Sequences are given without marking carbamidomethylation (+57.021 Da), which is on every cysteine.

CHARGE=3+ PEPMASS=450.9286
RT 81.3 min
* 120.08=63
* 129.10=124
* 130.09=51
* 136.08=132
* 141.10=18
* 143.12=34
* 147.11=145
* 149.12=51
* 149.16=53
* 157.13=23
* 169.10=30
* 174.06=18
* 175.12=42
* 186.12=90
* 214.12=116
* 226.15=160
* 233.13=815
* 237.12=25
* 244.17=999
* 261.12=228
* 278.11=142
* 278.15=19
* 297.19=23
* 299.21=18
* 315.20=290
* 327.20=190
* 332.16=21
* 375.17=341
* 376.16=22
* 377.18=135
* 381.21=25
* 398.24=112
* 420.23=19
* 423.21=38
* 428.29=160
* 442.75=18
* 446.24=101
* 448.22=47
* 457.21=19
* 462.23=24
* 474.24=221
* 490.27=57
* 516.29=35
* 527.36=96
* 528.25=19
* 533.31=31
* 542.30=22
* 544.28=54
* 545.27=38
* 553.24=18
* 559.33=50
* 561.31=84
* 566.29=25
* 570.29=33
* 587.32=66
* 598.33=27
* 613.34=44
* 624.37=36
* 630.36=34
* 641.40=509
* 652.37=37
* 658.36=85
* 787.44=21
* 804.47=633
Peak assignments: 147.11 y1, 244.17 y2, 428.29 y4, 527.36 y5, 641.40 y6, 613.34 b6, 129.10 y1-H2O, 130.09 y1-NH3, 226.15 y2-H2O, 624.37 y6-NH3, 398.24 int(NVAL)
Candidates, best first:
  NIANSLPNVALPK	95%
Elemental formula: C60H103N17O18
Precursor mass error: -2.0 ppm
Backbone bonds with an ion: 6 of 12
From protein: Calcium-dependent secretion activator 2 (CADPS2, Q86UW7)
Taxon: Homo sapiens

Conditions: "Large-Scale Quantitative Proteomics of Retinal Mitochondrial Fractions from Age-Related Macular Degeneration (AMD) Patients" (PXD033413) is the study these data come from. Organism of origin: Homo sapiens. Conditions of this sample: material: retinal pigment epithelium, organelle-enriched fraction; clinical group: no AMD (Minnesota Grading System stage 1). Proteins were proteolysed with trypsin. The experiment used Orbitrap Fusion Lumos as its mass spectrometer.